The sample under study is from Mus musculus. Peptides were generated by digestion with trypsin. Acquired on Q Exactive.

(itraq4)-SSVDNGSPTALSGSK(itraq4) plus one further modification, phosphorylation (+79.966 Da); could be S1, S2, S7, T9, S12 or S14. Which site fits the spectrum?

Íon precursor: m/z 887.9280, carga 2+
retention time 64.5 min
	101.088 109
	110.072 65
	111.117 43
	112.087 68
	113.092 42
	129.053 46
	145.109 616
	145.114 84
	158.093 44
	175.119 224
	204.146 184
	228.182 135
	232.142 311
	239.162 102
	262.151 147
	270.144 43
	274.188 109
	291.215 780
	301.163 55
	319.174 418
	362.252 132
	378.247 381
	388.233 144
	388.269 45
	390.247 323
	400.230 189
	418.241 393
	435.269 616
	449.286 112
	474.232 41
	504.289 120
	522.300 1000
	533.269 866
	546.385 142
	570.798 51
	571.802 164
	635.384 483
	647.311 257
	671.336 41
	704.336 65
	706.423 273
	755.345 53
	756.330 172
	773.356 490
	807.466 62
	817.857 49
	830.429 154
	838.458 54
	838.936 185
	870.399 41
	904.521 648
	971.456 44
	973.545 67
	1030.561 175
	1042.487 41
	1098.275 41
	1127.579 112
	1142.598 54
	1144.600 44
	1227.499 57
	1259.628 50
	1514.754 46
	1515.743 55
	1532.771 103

With the modification at S7, the peptide reads (itraq4)-SSVDNGS(ph)PTALSGSK(itraq4). It is S7, and not T9, that fits y7 at 807.466 and y8 at 904.521. On the basis of b2 at 319.174, b4 at 533.269 and b5 at 647.311, the site that fits is S7, not S2. Modification at S7 explains y4 at 522.300, y5 at 635.384 and y8 at 904.521; modification at S12 does not.

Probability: 99%
Peak annotations:
145.109	tag ion
204.146	a1
232.142	b1
270.144	PTA internal
274.188	y1-NH3
291.215	y1
301.163	b2-H2O
319.174	b2
378.247	y2
390.247	a3
400.230	b3-H2O
418.241	b3
435.269	y3
504.289	y4-H2O
522.300	y4
533.269	b4
635.384	y5
647.311	b5
704.336	b6
706.423	y6
773.356	b7-H3PO4
807.466	y7
838.936	p-H3PO4^2+
870.399	b8-H3PO4
904.521	y8
971.456	b9-H3PO4
973.545	y9-H3PO4
1030.561	y10-H3PO4
1042.487	b10-H3PO4
1144.600	y11-H3PO4
1259.628	y12-H3PO4